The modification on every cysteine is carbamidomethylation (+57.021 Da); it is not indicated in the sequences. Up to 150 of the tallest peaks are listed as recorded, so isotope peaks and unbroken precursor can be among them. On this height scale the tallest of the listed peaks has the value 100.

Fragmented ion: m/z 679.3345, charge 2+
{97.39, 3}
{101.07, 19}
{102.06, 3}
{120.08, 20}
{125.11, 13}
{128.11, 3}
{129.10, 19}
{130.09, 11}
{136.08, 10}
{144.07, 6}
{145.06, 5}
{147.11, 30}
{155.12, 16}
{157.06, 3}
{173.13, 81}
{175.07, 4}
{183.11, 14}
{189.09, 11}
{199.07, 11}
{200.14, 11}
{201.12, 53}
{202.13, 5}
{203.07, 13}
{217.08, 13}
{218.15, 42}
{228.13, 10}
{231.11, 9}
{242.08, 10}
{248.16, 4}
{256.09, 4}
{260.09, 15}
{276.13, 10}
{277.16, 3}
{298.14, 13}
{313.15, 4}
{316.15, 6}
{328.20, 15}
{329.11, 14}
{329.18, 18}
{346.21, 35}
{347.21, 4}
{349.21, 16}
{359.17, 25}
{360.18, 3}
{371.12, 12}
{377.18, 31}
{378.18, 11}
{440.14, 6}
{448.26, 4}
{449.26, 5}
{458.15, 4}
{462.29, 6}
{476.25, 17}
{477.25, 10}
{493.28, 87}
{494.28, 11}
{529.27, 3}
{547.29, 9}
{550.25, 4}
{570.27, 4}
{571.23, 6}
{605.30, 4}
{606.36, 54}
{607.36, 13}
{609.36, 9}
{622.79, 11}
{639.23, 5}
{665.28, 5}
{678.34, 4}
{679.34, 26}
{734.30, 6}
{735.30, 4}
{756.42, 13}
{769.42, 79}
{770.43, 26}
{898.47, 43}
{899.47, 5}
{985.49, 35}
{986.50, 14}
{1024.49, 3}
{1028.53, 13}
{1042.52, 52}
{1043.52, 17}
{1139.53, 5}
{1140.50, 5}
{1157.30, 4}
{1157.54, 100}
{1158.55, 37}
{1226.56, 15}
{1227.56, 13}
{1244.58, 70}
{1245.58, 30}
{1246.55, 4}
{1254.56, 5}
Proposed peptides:
1. LSN(+0.98)GSEYLFQAK	0.99
PTMs: deamidation on N3
Theoretical neutral mass: 1356.6561 Da
Bond coverage: 11 of 11
Source protein: Spectrin beta chain (NEZAVI_LOCUS1496, A0A9P0E8D2)
Residues: 2322-2333
Organism: Nezara viridula
Explained peaks: 101.07 immonium Q | 102.06 immonium E | 120.08 immonium F | 129.10 y_1-H2O+ | 130.09 y_1-NH3+ | 136.08 immonium Y | 145.06 internal GS | 147.11 y_1+ | 173.13 a_2+ | 175.07 internal SN(+0.98)-CO | 183.11 b_2-H2O+ | 189.09 internal SE-CO | 199.07 internal SE-H2O | 200.14 y_2-H2O+ | 201.12 b_2+ | 202.13 b_2+ 13C | 203.07 internal SN(+0.98) | 217.08 internal SE | 218.15 y_2+ | 242.08 internal SN(+0.98)G-H2O | 260.09 internal SN(+0.98)G | 276.13 internal FQ | 277.16 internal YL | 298.14 b_3-H2O+ | 316.15 b_3+ | 328.20 y_3-H2O+ | 329.18 y_3-NH3+ | 346.21 y_3+ | 347.21 y_3+ 13C | 476.25 y_4-NH3+ | 477.25 y_4-NH3+ 13C | 493.28 y_4+ | 494.28 y_4+ 13C | 570.27 y_10-H2O++ | 571.23 b_6-H2O+ | 606.36 y_5+ | 607.36 y_5+ 13C | 622.79 y_11++ | 679.34 prec++ | 734.30 b_7-H2O+ | 735.30 b_7-H2O+ 13C | 769.42 y_6+ | 770.43 y_6+ 13C | 898.47 y_7+ | 899.47 y_7+ 13C | 985.49 y_8+ | 986.50 y_8+ 13C | 1042.52 y_9+ | 1043.52 y_9+ 13C | 1139.53 y_10-H2O+ | 1157.54 y_10+ | 1158.55 y_10+ 13C | 1226.56 y_11-H2O+ | 1227.56 y_11-H2O+ 13C | 1244.58 y_11+ | 1245.58 y_11+ 13C

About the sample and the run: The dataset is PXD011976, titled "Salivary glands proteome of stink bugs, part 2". Sample from Nezara viridula. The sample: material: salivary glands; sex and stage: mature female; extract: soluble protein extract, trypsin digest. For digestion, trypsin was used. MS instrument: Q Exactive Plus.